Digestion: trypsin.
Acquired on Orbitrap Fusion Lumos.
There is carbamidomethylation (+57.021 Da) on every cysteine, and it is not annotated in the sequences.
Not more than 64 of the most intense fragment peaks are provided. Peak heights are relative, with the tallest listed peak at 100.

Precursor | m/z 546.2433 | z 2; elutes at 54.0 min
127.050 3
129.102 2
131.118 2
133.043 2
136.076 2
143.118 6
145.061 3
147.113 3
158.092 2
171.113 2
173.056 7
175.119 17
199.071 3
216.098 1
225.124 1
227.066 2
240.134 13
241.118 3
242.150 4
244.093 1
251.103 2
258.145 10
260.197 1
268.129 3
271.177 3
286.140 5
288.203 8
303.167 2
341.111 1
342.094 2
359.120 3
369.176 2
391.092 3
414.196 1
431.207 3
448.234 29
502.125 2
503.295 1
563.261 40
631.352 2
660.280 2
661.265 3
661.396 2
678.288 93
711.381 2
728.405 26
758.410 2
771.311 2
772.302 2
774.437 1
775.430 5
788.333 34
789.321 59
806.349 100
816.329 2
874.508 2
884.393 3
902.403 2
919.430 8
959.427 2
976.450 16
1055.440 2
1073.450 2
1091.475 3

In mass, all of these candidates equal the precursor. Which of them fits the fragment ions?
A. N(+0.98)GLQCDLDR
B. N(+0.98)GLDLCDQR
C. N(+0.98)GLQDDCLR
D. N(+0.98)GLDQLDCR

Candidate C, N(+0.98)GLQDDCLR. b and y ions that find a matching peak: 8 for A, 7 for B, 11 for C and 7 for D.

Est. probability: 99%
Identified fragments: 175.119 = y1, 288.203 = y2, 448.234 = y3, 563.261 = y4, 678.288 = y5, 806.349 = y6, 919.430 = y7, 976.450 = y8, 173.056 = b2, 286.140 = b3, 414.196 = b4, 158.092 = y1-17, 271.177 = y2-17, 431.207 = y3-17, 660.280 = y5-18, 661.265 = y5-17, 788.333 = y6-18, 789.321 = y6-17, 902.403 = y7-17, 959.427 = y8-17, 268.129 = b3-18, 145.061 = a2, 258.145 = a3, 1091.475 = p, 143.118 = internal GL-28, 171.113 = internal GL, 216.098 = internal QD-28, 242.150 = internal LQ, 244.093 = internal QD, 359.120 = internal QDD, 391.092 = internal DDC, 133.043 = C(cam) immonium